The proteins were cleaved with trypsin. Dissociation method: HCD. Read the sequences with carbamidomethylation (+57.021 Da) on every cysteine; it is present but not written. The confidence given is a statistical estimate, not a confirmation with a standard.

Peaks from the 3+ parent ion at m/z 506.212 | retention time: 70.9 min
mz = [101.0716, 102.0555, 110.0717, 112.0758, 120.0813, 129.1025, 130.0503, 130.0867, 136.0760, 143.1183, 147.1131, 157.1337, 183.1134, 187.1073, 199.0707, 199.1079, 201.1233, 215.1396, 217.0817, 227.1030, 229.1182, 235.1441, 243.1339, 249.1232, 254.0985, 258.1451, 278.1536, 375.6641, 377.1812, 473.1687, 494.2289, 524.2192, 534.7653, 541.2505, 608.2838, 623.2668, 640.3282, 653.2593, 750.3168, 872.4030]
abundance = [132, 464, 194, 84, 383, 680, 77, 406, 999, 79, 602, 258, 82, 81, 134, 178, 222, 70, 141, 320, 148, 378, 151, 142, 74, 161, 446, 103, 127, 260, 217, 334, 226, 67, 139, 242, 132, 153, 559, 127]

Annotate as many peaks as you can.
147.1131 (y1 +K) | 278.1536 (y2 +M) | 653.2593 (y5 +EMD) | 750.3168 (y6 +P) | 375.6641 (y6^2) | 377.1812 (b3 +YVN) | 524.2192 (b4 +M[Oxidation]) | 129.1025 (y1-18) | 130.0867 (y1-17) | 254.0985 (y4-17^2) | 235.1441 (a2) | 199.1079 (internal PE-28) | 227.1030 (internal PE) | 473.1687 (internal DPEM) | 101.0716 (imm(Q)) | 102.0555 (imm(E)) | 136.0760 (imm(Y))

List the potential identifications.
{"YVNM[Oxidation]QDPEMDMK": 0.99}

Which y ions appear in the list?
y1, y2, y5 and y6.

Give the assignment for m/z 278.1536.
What appears at m/z 278.1536 is y2, namely the last 2 residues (MK), charge 1+.

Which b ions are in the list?
b3 and b4.

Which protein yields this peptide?
NADH dehydrogenase [ubiquinone] iron-sulfur protein 8, mitochondrial (NDUFS8, O00217), residues 38 to 49.